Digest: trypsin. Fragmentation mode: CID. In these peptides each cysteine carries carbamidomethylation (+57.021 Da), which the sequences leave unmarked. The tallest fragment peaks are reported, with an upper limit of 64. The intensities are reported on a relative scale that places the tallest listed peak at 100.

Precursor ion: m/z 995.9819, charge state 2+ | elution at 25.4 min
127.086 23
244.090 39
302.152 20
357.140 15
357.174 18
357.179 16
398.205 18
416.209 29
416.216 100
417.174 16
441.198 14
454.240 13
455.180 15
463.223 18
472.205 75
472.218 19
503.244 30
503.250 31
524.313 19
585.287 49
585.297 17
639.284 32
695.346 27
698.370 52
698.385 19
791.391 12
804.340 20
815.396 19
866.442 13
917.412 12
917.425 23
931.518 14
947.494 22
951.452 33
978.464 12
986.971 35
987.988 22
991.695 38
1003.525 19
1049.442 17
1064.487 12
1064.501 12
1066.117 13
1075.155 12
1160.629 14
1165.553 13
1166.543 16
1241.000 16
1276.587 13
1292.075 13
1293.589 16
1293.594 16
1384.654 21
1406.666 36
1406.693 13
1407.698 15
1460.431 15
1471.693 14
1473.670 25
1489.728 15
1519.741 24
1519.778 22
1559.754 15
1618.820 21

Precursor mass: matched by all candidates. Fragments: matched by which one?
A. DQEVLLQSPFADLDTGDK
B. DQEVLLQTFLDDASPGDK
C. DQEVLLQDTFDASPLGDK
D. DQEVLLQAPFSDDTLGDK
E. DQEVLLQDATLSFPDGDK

The answer is B.

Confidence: 99%
Ion assignments: b2 244.090, int SPGD 357.140, int QEV 357.174, y4-H2O 398.205, y4 416.216, b4-NH3 455.180, b4 472.205, y5 503.244, b5 585.287, b6 698.370, y8 804.340, y9 917.425, prec-H2O^2+ 986.971, y10 1064.487, y11 1165.553, y12-NH3 1276.587, y12 1293.594, y13 1406.666, b13-NH3 1471.693, y14 1519.778, y15 1618.820